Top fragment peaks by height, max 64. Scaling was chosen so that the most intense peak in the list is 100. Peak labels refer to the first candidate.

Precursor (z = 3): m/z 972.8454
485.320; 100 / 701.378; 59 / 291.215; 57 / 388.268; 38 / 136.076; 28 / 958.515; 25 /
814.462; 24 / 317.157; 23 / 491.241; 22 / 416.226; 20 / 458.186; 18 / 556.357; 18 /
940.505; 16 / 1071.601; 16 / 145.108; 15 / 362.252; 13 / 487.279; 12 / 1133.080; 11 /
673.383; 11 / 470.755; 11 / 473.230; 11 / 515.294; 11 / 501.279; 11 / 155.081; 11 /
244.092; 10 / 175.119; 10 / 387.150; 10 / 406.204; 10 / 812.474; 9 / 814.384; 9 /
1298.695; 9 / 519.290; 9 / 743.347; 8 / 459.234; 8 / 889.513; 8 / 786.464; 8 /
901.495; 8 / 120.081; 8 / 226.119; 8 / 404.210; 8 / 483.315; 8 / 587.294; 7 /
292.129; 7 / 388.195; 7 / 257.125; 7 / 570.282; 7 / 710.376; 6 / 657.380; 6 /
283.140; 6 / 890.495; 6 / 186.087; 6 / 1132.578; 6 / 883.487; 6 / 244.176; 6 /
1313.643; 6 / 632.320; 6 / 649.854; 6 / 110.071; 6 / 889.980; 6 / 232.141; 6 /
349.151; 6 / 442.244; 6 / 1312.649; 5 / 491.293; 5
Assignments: 291.215 y1 +K(+144.10); 388.268 y2 +P; 485.320 y3 +P; 556.357 y4 +A; 812.474 y7 +GAQ; 1298.695 y13; 649.854 y13^2; 244.176 b1 +(+144.10)-V; 404.210 b2 +C(+57.02); 491.241 b3 +S; 701.378 b5 +PI; 814.462 b6 +I; 901.495 b7 +S; 958.515 b8 +G; 1071.601 b9 +L; 473.230 b3-H2O; 570.282 b4-H2O; 883.487 b7-H2O; 940.505 b8-H2O; 673.383 a5; 786.464 a6; 155.081 internal PG; 186.087 internal QG; 226.119 internal GAP; 257.125 internal QGA; 283.140 internal GAPG; 292.129 internal YQ; 349.151 internal YQG; 120.081 F immonium; 136.076 Y immonium; 145.108 intact tag
Proposed sequence: (+144.10)-VC(+57.02)SPIISGLYQGAGAPGAGGFGAQAPPK(+144.10) (prob. 99%)
PTMs: an iTRAQ 4-plex tag on the N-terminus, carbamidomethylation on C2 and an iTRAQ 4-plex tag on K28
Molecular formula: C125[13C]6H206N34[15N]2O37S
Calculated monoisotopic mass: 2915.5207 Da
Mass error: -2.2 ppm
Bond coverage: 14 of 27
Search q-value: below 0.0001
Precursor neutral mass: 2915.514 Da
Order not shown by the fragments: P4-I5, Y10-A15, P16-F21, G22-Q24

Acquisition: Species sampled: Mus musculus. Experimental condition: material: sperm; itraq mix: Cmtm4 knockout and wild type. The peptides come from proteins digested with trypsin. The data come from Q Exactive.